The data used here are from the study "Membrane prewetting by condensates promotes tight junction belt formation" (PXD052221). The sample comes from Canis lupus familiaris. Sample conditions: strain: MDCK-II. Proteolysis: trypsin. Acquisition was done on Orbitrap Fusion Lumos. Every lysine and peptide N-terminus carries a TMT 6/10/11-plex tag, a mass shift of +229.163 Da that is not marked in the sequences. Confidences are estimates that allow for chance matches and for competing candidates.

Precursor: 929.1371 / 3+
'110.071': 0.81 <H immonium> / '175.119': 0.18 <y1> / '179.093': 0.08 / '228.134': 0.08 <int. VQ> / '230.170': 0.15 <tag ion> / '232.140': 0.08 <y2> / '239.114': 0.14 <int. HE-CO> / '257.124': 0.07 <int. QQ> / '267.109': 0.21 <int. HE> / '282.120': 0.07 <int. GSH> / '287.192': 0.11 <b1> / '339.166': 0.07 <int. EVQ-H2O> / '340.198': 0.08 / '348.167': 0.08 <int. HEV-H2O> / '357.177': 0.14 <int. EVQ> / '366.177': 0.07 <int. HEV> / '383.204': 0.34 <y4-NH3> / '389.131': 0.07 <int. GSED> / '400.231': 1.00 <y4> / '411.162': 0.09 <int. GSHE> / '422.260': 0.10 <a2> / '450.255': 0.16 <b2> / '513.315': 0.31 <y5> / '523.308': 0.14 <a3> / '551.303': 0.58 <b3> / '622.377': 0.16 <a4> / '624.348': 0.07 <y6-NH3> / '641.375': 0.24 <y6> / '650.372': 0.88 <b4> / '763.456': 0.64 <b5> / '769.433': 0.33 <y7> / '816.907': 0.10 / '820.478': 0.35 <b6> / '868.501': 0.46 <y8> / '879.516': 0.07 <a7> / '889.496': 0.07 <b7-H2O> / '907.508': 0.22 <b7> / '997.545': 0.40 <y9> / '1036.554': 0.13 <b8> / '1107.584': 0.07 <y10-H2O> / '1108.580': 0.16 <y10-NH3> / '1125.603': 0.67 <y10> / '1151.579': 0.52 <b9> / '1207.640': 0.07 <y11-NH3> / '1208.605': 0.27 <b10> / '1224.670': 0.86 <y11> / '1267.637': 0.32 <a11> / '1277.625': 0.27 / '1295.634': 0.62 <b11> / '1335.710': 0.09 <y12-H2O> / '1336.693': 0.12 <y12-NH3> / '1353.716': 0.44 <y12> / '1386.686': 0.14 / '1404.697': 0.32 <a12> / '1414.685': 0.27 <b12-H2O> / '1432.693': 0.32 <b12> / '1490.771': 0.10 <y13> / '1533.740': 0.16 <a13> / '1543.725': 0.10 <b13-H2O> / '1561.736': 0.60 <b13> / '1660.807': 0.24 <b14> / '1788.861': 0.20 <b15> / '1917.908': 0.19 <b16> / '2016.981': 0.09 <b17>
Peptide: GYTVLGSEDGSHEVQEVQQLPAGR (prob. 0.99)
Chemical formula: C116[13C]4H190N33[15N]O42; Intensity explained: 96%; Bonds covered: 22 of 23; Measured neutral mass: 2784.389 Da; Order not shown by the fragments: P21-A22